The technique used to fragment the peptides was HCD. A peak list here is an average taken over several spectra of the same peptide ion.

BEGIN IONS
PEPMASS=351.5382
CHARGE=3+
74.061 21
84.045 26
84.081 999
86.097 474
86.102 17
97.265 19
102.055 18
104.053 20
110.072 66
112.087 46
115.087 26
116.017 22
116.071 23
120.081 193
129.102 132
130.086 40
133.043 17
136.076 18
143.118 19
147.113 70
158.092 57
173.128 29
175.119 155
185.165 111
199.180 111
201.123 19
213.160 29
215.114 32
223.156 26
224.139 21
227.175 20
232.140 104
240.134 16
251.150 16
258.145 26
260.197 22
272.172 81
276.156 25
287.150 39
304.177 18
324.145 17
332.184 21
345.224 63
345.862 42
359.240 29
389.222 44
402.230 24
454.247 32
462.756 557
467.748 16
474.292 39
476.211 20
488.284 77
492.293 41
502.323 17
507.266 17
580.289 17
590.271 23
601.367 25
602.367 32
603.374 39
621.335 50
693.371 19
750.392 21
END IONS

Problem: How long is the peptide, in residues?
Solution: It contains 8 residues.

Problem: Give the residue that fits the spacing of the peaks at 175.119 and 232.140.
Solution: Peak-to-peak difference 57.021; matches glycine (G), residue mass 57.021.

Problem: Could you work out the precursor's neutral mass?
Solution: 1051.593 Da; that is (m/z − 1.00728) times 3.

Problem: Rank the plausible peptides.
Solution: KFREFLGR
Assignment confidence: 0.99
Next best: none

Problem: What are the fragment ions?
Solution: {"175.119": "y1", "232.140": "y2", "345.224": "y3", "492.293": "y4", "621.335": "y5", "389.222": "y6++", "462.756": "y7++", "158.092": "y1-NH3", "215.114": "y2-NH3", "454.247": "y7-NH3++", "402.230": "b6-H2O++", "345.862": "precursor-NH3+++", "304.177": "internal-FR", "580.289": "internal-FREF", "84.045": "imm. E-H2O", "84.081": "imm. K-NH3", "86.097": "imm. L/I", "102.055": "imm. E", "112.087": "imm. R-NH3", "120.081": "imm. F"}

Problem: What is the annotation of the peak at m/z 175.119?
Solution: Assignment for m/z 175.119: y1, i.e. the last residue (R), charge 1+.

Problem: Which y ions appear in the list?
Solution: y1, y2, y3, y4, y5, y6 and y7.